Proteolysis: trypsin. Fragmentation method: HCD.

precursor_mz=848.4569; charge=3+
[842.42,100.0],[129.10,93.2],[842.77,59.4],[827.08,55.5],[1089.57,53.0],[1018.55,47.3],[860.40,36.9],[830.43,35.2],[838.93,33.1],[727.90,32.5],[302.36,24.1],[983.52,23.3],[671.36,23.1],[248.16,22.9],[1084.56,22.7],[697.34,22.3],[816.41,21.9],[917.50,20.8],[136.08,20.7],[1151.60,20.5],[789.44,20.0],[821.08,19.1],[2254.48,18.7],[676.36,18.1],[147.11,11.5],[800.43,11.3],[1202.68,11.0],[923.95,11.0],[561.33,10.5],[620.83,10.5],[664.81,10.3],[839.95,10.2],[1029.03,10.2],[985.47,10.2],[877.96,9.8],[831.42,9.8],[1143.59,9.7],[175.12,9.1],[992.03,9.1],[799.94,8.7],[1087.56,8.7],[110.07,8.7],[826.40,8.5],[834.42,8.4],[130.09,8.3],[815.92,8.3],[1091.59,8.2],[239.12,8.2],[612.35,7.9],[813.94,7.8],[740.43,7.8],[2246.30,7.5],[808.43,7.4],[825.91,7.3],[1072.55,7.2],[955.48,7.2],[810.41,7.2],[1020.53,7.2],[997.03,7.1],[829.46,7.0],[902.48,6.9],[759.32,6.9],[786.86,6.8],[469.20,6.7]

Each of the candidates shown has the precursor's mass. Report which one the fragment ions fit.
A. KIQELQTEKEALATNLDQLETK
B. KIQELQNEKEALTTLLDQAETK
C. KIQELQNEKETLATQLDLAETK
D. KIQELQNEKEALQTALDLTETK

The answer is C. b and y ions that find a matching peak: 6 for A, 11 for B, 20 for C and 8 for D.

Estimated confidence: confident, 99%
Ions assigned: 147.11 y1, 248.16 y2, 561.33 y5, 676.36 y6, 789.44 y7, 917.50 y8, 1018.55 y9, 1089.57 y10, 1202.68 y11, 902.48 y16^2, 1087.56 y19^2, 1151.60 y20^2, 740.43 b6, 983.52 b8, 620.83 b10^2, 671.36 b11^2, 727.90 b12^2, 813.94 b14^2, 877.96 b15^2, 992.03 b17^2, 129.10 y1-18, 130.09 y1-17, 1072.55 y10-17, 842.77 p-17^3